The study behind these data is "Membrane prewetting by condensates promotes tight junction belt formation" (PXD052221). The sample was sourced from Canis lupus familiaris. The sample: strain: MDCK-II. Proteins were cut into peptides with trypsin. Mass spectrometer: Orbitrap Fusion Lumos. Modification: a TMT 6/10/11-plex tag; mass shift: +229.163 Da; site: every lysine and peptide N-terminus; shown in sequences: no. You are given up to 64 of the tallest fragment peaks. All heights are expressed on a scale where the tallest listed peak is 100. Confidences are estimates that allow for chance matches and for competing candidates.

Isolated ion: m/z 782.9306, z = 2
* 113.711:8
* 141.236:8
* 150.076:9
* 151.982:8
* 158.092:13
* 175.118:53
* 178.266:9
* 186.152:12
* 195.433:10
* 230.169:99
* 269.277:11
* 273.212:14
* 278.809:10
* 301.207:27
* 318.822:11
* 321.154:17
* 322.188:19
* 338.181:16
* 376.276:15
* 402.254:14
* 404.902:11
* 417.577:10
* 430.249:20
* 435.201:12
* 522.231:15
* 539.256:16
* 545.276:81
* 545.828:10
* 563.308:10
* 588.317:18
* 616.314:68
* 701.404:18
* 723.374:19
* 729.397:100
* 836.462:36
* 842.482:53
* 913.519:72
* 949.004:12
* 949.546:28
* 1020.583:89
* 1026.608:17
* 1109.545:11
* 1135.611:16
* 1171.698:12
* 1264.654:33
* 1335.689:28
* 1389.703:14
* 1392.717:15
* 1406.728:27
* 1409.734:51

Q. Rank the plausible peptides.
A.
- AEDAIIALSNYR, near certain, 99%

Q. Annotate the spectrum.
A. 158.09: y1-NH3, 175.12: y1, 230.17: intact tag, 273.21: a1, 301.21: b1, 321.15: y2-NH3, 338.18: y2, 402.25: a2, 430.25: b2, 435.20: y3-NH3, 522.23: y4-NH3, 539.26: y4, 545.28: b3, 588.32: a4, 616.31: b4, 701.40: a5, 723.37: y6, 729.40: b5, 836.46: y7, 842.48: b6, 913.52: b7, 949.55: y8, 1020.58: y9, 1026.61: b8, 1135.61: y10, 1264.65: y11

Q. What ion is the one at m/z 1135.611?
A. m/z 1135.611 is identified as y10, representing the last 10 residues (DAIIALSNYR), charge 1+.

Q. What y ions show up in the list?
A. y1, y2, y4, y6, y7, y8, y9, y10 and y11.

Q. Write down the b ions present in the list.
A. b1, b2, b3, b4, b5, b6, b7 and b8.